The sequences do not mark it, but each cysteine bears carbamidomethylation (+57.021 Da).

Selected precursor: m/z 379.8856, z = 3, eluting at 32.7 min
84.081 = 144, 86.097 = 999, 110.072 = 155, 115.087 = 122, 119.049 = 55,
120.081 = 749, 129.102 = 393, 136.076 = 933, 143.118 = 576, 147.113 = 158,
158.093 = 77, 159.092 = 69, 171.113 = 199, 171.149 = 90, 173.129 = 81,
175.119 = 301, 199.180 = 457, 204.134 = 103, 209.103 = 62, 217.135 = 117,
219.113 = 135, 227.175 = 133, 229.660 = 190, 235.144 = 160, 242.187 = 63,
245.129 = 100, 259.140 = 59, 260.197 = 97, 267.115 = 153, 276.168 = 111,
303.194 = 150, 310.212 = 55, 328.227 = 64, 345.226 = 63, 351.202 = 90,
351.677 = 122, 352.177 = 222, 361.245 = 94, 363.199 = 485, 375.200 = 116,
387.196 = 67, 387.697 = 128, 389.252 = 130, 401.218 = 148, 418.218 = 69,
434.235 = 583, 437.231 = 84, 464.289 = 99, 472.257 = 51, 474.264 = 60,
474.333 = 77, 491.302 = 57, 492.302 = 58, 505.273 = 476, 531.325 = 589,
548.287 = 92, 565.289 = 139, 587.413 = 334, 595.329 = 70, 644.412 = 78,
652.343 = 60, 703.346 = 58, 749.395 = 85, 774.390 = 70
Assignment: IKFPFAASTR (firm, 99%)
Modified residues: none
Theoretical neutral mass: 1136.6342 Da
Explained intensity: 38%
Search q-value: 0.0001
From protein: Large ribosomal subunit protein eL14 (PSYICH_LOCUS13605, A0A9P0D647)
Position in protein: 95-104
Labelled peaks:
mz,ion
84.081,imm. K-NH3
86.097,imm. L/I
120.081,imm. F
158.093,y1-NH3
175.119,y1
235.144,b4-NH3²⁺
242.187,b2
259.140,y2-NH3
276.168,y2
363.199,y3
375.200,y7²⁺
389.252,b3
434.235,y4
505.273,y5
652.343,y6
749.395,y7

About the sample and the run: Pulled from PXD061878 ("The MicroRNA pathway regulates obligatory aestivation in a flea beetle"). The sample originates from Psylliodes chrysocephalus. Recorded for this sample: material: whole body, adult females (pool of 4). The protein sample was treated with trypsin for digestion. Tandem mass spectra were obtained on Q Exactive by means of HCD fragmentation.